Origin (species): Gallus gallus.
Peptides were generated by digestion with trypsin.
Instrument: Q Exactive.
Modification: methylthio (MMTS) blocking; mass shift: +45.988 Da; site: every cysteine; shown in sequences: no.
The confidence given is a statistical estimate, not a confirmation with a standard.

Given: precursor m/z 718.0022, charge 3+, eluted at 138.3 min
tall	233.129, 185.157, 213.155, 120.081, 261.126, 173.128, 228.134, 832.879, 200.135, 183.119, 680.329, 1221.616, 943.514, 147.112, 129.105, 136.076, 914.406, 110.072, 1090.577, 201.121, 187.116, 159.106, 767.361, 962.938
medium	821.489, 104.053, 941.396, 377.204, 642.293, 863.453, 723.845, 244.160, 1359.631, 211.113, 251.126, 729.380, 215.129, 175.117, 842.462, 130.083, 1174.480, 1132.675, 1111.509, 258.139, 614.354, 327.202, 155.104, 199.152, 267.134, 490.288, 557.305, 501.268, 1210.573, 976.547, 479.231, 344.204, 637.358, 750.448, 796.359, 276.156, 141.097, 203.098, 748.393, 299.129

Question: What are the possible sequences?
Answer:
1. INPYMSSPCHIEMILTEK (0.99)

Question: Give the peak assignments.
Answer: 147.112 y1+, 276.156 y2+, 377.204 y3+, 490.288 y4+, 863.453 y7+, 976.547 y8+, 557.305 y9++, 680.329 y11++, 723.845 y12++, 767.361 y13++, 832.879 y14++, 914.406 y15++, 962.938 y16++, 642.293 y16+++, 228.134 b2+, 104.053 immonium M, 110.072 immonium H, 136.076 immonium Y